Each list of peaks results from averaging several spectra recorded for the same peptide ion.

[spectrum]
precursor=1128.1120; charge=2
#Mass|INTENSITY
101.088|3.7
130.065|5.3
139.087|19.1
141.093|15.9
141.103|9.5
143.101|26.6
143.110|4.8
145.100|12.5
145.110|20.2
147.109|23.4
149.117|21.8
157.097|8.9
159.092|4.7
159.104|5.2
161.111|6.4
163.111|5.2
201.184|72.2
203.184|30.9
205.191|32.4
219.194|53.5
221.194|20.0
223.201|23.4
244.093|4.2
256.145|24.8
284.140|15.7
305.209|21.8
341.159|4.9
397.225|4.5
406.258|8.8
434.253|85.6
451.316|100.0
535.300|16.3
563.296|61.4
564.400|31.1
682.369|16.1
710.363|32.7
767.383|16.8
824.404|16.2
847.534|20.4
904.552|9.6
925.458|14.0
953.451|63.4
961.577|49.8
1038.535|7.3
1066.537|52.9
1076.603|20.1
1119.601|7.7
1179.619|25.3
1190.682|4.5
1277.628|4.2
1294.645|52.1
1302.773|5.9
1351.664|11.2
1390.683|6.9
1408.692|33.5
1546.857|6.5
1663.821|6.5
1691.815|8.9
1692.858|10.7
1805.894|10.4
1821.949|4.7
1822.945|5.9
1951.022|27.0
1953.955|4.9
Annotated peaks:
451.316	y1+
434.253	b1+
953.451	b6+
563.296	b2+
1066.537	b7+
1294.645	b9+
961.577	y6+
1408.692	b11+
710.363	b3+
564.400	y2+
1179.619	b8+
256.145	internal PW-CO
305.209	tag ion
847.534	y4+
1076.603	y7+
767.383	b4+
535.300	a2+
824.404	b5+
682.369	a3+
284.140	internal PW
925.458	a6+
1351.664	b10+
904.552	y5+
1691.815	b13+
406.258	a1+
1119.601	precursor-NH3++
1038.535	a7+
1390.683	b11-H2O+
1663.821	a13+
1822.945	y14+ isotope
1302.773	y9+
341.159	internal GPW
159.092	imm W
1821.949	y14+
397.225	internal PWL
244.093	internal GGE
Peptide candidates:
1. (itraq8)-EEFGGELIDGGPWLK(itraq8) (near certain)
Modified residues: an iTRAQ 8-plex tag on the N-terminus and an iTRAQ 8-plex tag on K15 | Formula: C90[13C]14H159N23[15N]2O30 | Intensity explained: 64% | Bonds covered: 13 of 14 | Species: Escherichia coli | Stretches of unproven order: P12-W13

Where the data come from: Organism: Escherichia coli. Note that fragmentation was by HCD.